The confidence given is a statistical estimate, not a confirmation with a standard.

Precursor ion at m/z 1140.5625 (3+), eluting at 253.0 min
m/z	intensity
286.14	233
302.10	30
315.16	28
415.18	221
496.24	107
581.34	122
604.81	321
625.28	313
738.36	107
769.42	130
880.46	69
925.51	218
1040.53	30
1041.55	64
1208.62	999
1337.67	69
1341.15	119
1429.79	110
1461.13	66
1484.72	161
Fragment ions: y12 (1208.62), y12(2+) (604.81), b6 (625.28), internal-IGD (286.14), internal-IGDE (415.18), y9 (925.51), y14 (1484.72), y7 (769.42), y5 (581.34), b7 (738.36), b5 (496.24), y13 (1337.67), y10 (1040.53), internal-GDE (302.10)
Assignment: (pyro)-QVIGDEISDDYIKSFLEFEPADGVTSPSLHK 90%
Mods: cyclisation to pyroglutamate on the N-terminus
Formula: C154H231N35O53
Intensity explained: 87%
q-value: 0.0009
From protein: Aminopeptidase (EFK07_23250, A0A3M8SQB3)
Protein positions: 7-37

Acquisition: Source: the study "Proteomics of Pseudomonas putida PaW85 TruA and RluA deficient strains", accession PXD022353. Origin (species): Pseudomonas putida KT2440. Sample conditions: strain: PaW85 (KT2440 isogenic); material: whole cells; genotype: wild type; medium: M9 glucose + casamino acids; time: mid-log phase. The protease used was trypsin. Spectra from LTQ Orbitrap XL.